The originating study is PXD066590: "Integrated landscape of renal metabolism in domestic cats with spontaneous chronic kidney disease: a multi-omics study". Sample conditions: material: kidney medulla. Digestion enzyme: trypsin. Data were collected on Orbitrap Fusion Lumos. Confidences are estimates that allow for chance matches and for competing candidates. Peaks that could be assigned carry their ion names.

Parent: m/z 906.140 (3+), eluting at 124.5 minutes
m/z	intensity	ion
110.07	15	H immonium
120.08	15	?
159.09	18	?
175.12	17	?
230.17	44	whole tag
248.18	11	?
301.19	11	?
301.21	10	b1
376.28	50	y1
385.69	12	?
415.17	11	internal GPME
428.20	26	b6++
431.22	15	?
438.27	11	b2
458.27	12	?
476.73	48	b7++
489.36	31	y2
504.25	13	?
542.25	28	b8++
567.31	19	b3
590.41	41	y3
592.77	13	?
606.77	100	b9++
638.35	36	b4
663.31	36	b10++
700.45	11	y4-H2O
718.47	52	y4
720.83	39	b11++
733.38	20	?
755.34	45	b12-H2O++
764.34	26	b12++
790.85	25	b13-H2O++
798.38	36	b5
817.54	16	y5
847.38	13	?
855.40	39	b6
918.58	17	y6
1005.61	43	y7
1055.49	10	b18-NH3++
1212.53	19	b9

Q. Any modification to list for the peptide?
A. Yes - a TMT 6/10/11-plex tag on the N-terminus, carbamidomethylation on C5 and a TMT 6/10/11-plex tag on K21.

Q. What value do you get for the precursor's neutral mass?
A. A neutral mass of 2715.398 Da follows from (m/z − 1.00728) × 3.

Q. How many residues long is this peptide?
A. Peptide length = 21 residues.

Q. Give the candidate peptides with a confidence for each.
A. [TMT6plex]-AHEAC[Carbamidomethyl]GPMEIDSALSTVQTLK[TMT6plex], 99%

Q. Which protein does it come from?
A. Talin 2 (TLN2, A0ABI7ZL41), residues 1043 to 1063.